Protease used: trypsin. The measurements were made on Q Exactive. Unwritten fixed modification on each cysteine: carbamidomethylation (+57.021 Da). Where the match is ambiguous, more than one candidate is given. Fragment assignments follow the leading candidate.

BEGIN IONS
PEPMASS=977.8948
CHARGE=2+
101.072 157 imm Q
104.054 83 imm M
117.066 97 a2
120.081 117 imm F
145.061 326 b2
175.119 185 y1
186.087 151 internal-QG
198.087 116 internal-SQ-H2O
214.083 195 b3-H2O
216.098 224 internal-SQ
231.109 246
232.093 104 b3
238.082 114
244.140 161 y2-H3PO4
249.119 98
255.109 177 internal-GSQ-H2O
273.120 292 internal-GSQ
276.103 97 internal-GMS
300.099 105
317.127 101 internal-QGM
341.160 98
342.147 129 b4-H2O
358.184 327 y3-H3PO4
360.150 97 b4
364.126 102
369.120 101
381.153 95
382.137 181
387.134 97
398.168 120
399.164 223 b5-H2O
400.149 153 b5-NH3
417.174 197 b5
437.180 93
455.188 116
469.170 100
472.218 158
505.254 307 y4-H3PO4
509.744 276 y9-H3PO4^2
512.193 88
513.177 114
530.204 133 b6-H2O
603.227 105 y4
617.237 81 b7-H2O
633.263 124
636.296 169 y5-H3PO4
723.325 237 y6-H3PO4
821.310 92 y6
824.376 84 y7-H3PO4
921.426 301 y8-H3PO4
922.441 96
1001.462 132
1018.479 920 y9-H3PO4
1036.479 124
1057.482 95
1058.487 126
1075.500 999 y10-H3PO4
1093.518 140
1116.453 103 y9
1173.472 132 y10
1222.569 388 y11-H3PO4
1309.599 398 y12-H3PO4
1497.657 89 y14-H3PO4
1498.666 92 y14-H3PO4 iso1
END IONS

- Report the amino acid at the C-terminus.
  That is arginine (R).

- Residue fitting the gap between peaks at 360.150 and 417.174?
  The spacing of 57.024 matches glycine (G), whose residue mass is 57.021.

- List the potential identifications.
  1. SGSQGMSFGPPTSMFNS[+79.9663]R: very strong